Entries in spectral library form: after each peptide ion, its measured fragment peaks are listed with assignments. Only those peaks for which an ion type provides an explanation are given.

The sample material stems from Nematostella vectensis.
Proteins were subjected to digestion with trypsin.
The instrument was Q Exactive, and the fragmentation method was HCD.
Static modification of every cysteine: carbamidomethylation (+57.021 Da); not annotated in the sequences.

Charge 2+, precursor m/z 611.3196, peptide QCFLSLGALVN
86.097 ... 100 L/I immonium
133.061 ... 58 y1
232.129 ... 28 y2
877.422 ... 14 b8
120.081 ... 13 F immonium
859.411 ... 12 b8-18
806.385 ... 11 b7
215.103 ... 10 y2-17
185.165 ... 9 int LV-28
419.137 ... 8 b3-17
87.056 ... 8 N immonium
143.118 ... 8 int LG-28
242.150 ... 8 int LGA
213.159 ... 7 int LV
289.097 ... 6 b2
436.164 ... 6 b3
789.363 ... 6 b7-17
788.371 ... 6 b7-18
618.271 ... 5 b5-18
636.283 ... 5 b5
308.105 ... 4 int CF
101.071 ... 4 a1
531.239 ... 4 b4-18
549.249 ... 3 b4
532.224 ... 3 b4-17
749.364 ... 3 b6
421.190 ... 3 int CFL
731.352 ... 3 b6-18
272.070 ... 3 b2-17
171.113 ... 3 int LG
619.260 ... 3 b5-17
129.066 ... 3 int GA
973.494 ... 3 b9-18 M+1
990.501 ... 3 b9
341.217 ... 3 int GALV
849.432 ... 3 a8
201.123 ... 2 int LS
972.491 ... 2 b9-18
133.044 ... 2 C(cam) immonium
329.182 ... 1 int SLGA
116.034 ... 1 y1-17
280.112 ... 1 int CF-28
173.128 ... 1 int LS-28
418.154 ... 1 b3-18
Estimated confidence: very high, 99%

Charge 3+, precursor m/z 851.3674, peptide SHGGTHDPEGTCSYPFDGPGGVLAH
1066.530 ... 100 y11
692.274 ... 53 b7
707.382 ... 49 y8
533.769 ... 44 y11^2+
653.248 ... 38 b13-18^2+
225.098 ... 36 b2
822.410 ... 32 y9
662.254 ... 22 b13^2+
650.363 ... 20 y7
217.133 ... 20 int PF-28
529.718 ... 20 b11-18^2+
969.476 ... 18 y10
360.155 ... 17 int PFD
227.115 ... 16 y2
1486.558 ... 16 b14
734.779 ... 16 b14-18^2+
538.724 ... 14 b11^2+
340.196 ... 14 y3
743.780 ... 14 b14^2+
618.737 ... 13 b12^2+
918.370 ... 10 b9
1305.489 ... 10 b13-18
1468.548 ... 10 b14-18
1048.521 ... 10 y11-18
609.733 ... 9 b12-18^2+
1058.428 ... 8 b11-18
577.245 ... 8 b6
245.128 ... 8 int PF
1229.604 ... 7 y12
1076.435 ... 7 b11
185.129 ... 7 int LA
459.687 ... 6 b9^2+
975.390 ... 6 b10
615.304 ... 6 y12^2+
417.176 ... 5 int PFDG
1323.497 ... 5 b13
488.199 ... 5 b10^2+
524.762 ... 4 y11-18^2+
496.289 ... 4 y5
1316.623 ... 4 y13
440.187 ... 4 b5
197.104 ... 4 a2
674.263 ... 4 b7-18
Estimated confidence: very high, 99%

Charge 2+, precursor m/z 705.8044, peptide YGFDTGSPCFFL
120.081 ... 100 F immonium
279.170 ... 13 y2
136.076 ... 10 Y immonium
258.091 ... 10 int PC
405.158 ... 8 int PCF
132.102 ... 6 y1
683.326 ... 5 y5
728.287 ... 4 b7
267.150 ... 4 int FF-28
710.274 ... 4 b7-18
230.095 ... 4 int PC-28
985.372 ... 3 b9
483.185 ... 3 b4
295.143 ... 3 int FF
967.358 ... 3 b9-18
159.076 ... 3 int TG
552.229 ... 2 int PCFF
1132.432 ... 2 b10
133.043 ... 2 C(cam) immonium
217.081 ... 1 int DT
1114.425 ... 1 b10-18
421.172 ... 1 int GFDT
221.092 ... 1 b2
368.160 ... 1 b3
Estimated confidence: very high, 99%

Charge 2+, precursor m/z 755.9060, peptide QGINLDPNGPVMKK
870.486 ... 100 y8
747.397 ... 47 precursor-17^2+
129.102 ... 43 y1-18
186.088 ... 29 b2
746.906 ... 29 precursor-18^2+
299.171 ... 28 b3
396.189 ... 27 b4-17
254.149 ... 21 int GPV
985.515 ... 20 y9
623.316 ... 20 b6-18
509.272 ... 20 b5-17
228.134 ... 18 int IN
282.144 ... 16 b3-17
147.113 ... 15 y1
1212.636 ... 15 y11
130.086 ... 13 y1-17
738.381 ... 12 b7
260.142 ... 11 int MK
853.470 ... 11 y8-17
285.156 ... 11 int GIN
168.077 ... 10 b2-18
395.204 ... 10 b4-18
368.193 ... 9 int NGPV
1098.583 ... 6 y10
275.207 ... 6 y2
659.392 ... 6 y6
435.751 ... 5 y8^2+
413.217 ... 5 b4
406.248 ... 4 y3
158.093 ... 4 a2
641.324 ... 4 b6
773.423 ... 4 y7
271.175 ... 3 a3
343.161 ... 3 int NLD
508.285 ... 3 b5-18
200.139 ... 3 int IN-28
465.242 ... 3 int PNGPV
606.818 ... 3 y11^2+
171.113 ... 3 int GI
Estimated confidence: very high, 99%

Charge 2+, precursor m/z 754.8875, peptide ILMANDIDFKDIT
199.180 ... 100 a2
227.175 ... 99 b2
120.081 ... 22 F immonium
104.053 ... 20 M immonium
476.272 ... 17 y4
215.139 ... 14 y2-18
358.215 ... 14 b3
623.342 ... 13 y5
1276.626 ... 13 b11
432.154 ... 11 int MAND
506.223 ... 11 int DFKD
1282.608 ... 10 y11
1151.566 ... 9 y10
1080.519 ... 9 y9
120.066 ... 9 y1
851.451 ... 9 y7
391.199 ... 9 int DFK
343.160 ... 8 int NDI
738.367 ... 8 y6
458.189 ... 6 int NDID
504.279 ... 6 int IDFK
638.816 ... 5 b11^2+
316.169 ... 5 int LMA
658.314 ... 5 b6
641.293 ... 5 b6-17
Estimated confidence: very high, 99%

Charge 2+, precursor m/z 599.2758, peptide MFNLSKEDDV
251.121 ... 100 a2
86.097 ... 83 L/I immonium
120.081 ... 68 F immonium
104.053 ... 62 M immonium
279.116 ... 25 b2
692.307 ... 23 y6
84.081 ... 19 K-17 immonium
919.432 ... 19 y8
393.159 ... 19 b3
216.134 ... 17 int SK
805.388 ... 15 y7
262.119 ... 14 int FN
87.056 ... 14 N immonium
118.086 ... 11 y1
102.055 ... 10 E immonium
200.139 ... 10 int NL-28
84.045 ... 10 E-18 immonium
605.277 ... 9 y5
228.134 ... 8 int NL
201.123 ... 7 int LS
233.113 ... 6 y2
345.179 ... 6 int SKE
1066.512 ... 5 y9
234.123 ... 4 int FN-28
901.414 ... 3 y8-18
173.128 ... 3 int LS-28
460.205 ... 3 int SKED
850.401 ... 2 b7
231.061 ... 2 int DD
Estimated confidence: very high, 99%